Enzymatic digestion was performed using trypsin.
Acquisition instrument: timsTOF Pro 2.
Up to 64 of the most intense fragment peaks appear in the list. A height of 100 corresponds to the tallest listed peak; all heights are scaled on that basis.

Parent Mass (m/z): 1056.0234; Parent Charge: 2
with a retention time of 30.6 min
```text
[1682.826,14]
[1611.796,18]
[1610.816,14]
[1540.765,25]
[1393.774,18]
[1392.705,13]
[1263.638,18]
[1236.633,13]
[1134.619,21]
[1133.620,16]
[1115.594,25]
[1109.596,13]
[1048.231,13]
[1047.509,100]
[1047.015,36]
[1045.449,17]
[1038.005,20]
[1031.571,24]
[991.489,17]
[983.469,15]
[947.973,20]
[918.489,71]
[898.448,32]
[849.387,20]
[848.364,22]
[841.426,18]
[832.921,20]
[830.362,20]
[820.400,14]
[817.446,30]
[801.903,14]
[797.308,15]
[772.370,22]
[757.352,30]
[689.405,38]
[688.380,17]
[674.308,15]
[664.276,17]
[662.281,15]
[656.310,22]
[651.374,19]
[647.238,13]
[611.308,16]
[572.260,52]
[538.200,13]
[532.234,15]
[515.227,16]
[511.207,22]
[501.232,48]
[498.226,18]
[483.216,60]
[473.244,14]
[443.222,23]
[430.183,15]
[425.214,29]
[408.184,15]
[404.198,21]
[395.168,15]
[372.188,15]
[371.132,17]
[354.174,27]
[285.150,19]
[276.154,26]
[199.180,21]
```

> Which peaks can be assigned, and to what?
276.15 is y2+ | 372.19 is internal SVNA | 483.22 is b5-H2O+ | 501.23 is b5+ | 572.26 is b6+ | 817.45 is y7+ | 830.36 is b8-H2O+ | 832.92 is y15-NH3++ | 841.43 is y15++ | 848.36 is b8+ | 898.45 is y16++ | 918.49 is y8+ | 947.97 is y17++ | 991.49 is y18++ | 1031.57 is y9+ | 1047.02 is precursor-H2O++ | 1047.51 is precursor-NH3++ | 1115.59 is y10-NH3+ | 1263.64 is y11+ | 1392.71 is y12+ | 1610.82 is y14+

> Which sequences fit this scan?
ESVNAAFEMTLTEGNKLEK
Probability: 99%

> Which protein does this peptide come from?
Enoyl-CoA hydratase, mitochondrial (Echs1, Q8BH95), residues 242 to 260.

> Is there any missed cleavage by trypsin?
Cleavage was missed after K16, for a total of 1.